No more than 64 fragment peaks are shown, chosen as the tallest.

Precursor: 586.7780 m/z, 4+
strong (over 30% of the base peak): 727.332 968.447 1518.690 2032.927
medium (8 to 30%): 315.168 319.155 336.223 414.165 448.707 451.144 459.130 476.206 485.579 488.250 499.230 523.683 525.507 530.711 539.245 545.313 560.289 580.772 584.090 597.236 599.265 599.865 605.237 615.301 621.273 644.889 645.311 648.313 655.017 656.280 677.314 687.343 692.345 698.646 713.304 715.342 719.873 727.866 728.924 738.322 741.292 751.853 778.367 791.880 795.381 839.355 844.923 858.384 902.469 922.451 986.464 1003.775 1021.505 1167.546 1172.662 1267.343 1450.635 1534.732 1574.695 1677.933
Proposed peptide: SINPDEAVAYGAAVQAAILM[Oxidation]GDK, carrying an aluminium ion in place of three protons (+23.958 Da) at an undetermined site [0.40]
Peak annotations:
b3	315.168
y5-CH4SO	539.245
b6	656.280
y14-H2O++	715.342
b7	727.332
y17++	844.923
y8	858.384
y9-H2O	968.447
y9	986.464

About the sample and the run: The sample under study is from Homo sapiens. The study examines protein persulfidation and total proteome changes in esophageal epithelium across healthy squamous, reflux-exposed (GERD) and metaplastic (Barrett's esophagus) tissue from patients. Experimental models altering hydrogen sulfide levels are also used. Conditions of this sample: material: esophageal biopsy. Digestion protease: trypsin. Analysis was carried out on timsTOF Pro 2.